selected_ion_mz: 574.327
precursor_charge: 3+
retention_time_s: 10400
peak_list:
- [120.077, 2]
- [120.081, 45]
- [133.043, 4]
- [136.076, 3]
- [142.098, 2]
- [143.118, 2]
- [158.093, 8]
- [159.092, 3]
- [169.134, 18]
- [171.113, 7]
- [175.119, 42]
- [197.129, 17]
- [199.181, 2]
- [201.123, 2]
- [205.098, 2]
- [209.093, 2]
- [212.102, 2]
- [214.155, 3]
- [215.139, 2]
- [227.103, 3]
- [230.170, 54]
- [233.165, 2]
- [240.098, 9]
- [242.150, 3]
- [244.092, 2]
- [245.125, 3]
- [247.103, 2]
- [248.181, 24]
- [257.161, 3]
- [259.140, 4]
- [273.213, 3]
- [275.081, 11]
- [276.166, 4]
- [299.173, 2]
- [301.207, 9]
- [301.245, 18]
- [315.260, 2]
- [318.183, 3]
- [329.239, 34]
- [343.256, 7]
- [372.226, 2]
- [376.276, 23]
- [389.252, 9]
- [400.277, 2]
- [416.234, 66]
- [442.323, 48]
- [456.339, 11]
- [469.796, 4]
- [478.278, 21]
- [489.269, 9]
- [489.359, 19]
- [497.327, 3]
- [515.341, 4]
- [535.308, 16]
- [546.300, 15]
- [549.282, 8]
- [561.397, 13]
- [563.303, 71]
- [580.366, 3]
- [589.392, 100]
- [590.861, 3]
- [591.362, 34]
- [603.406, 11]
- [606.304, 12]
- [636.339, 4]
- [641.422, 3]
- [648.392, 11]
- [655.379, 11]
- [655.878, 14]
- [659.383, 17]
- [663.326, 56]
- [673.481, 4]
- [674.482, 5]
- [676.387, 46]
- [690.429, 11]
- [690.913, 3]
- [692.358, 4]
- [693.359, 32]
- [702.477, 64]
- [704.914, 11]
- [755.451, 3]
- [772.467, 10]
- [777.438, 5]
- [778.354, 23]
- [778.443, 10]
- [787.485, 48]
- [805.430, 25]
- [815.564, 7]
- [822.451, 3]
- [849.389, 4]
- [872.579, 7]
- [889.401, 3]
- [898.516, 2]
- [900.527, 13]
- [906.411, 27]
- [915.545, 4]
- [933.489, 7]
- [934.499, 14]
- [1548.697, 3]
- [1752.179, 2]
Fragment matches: y1 +R (175.119), y2 +T (276.166), y3 +I (389.252), y4 +C(cam) (549.282), y5 +G (606.304), y6 +G (663.326), y7 +D (778.354), y8 +A (849.389), y9 +G (906.411), b1 +(tmt)-V (329.239), b2 +L (442.323), b3 +F (589.392), b4 +L (702.477), b5 +L (815.564), b6 +G (872.579), y1-NH3 (158.093), y2-NH3 (259.140), y3-NH3 (372.226), a1 (301.245), a3 (561.397), a4 (674.482), internal LGA (242.150), internal GAD (244.092), internal GGC(cam) (275.081), imm F (120.081), imm C(cam) (133.043), cleaved tag (230.170)
ID: (tmt)-VLFLLGADGGC(cam)ITR - 99%
PTMs: a TMT 6/10/11-plex tag on the N-terminus and carbamidomethylation on C11 | Theoretical neutral mass: 1719.9545 Da | Observed mass: 1719.959 Da

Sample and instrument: The sample under study is from Homo sapiens. Recorded for this sample: material: lung tissue; clinical group: never-smoker lung adenocarcinoma without EGFR or ALK alteration; extract: tryptic peptides, high-pH reversed-phase fraction, global proteome; fraction: 8. Cleaved with trypsin. Instrument and fragmentation method: Q Exactive, HCD.